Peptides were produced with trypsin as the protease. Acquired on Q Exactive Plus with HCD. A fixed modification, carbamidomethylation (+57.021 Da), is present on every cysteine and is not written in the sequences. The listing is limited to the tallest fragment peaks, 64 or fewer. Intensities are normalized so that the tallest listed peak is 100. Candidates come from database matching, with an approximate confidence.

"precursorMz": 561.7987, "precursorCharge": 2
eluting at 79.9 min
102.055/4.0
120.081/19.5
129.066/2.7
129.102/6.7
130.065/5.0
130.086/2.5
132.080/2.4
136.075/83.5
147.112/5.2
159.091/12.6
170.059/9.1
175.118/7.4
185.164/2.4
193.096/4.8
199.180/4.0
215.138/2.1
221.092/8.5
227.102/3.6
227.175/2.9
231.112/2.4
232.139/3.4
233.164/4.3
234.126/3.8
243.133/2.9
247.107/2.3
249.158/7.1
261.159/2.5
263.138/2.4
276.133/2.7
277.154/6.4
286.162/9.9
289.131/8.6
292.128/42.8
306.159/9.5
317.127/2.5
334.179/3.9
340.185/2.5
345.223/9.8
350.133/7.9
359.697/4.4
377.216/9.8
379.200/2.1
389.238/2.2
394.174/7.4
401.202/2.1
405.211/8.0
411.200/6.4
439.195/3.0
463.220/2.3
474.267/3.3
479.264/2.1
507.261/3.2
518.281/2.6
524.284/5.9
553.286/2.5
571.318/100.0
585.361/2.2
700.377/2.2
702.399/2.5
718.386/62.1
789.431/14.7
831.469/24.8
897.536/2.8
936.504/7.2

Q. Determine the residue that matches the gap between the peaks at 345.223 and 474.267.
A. The spacing of 129.044 matches glutamate (E), whose residue mass is 129.043.

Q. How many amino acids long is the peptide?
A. Number of residues: 10.

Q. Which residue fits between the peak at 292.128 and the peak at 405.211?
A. Between the peaks lies a gap of 113.083, matching leucine or isoleucine (L/I), for which the residue mass is 113.084.

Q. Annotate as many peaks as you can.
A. y1 +R (175.118), y2 +G (232.139), y3 +I (345.223), y4 +E (474.267), y5 +P (571.318), y5^2 (286.162), y6 +F (718.386), y6^2 (359.697), y7 +L (831.469), b2 +AG (129.066), b3 +Y (292.128), b4 +L (405.211), y5-H2O^2 (277.154), y6-H2O (700.377), a4 (377.216), precursor-NH3^2 (553.286), internal GY-CO (193.096), internal EI-CO (215.138), internal GY (221.092), internal PE (227.102), internal LF-CO (233.164), internal EI (243.133), internal LF (261.159), internal PEI (340.185), immonium E (102.055), immonium F (120.081), immonium Y (136.075)

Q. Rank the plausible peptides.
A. AGYLFPEIGR, 0.99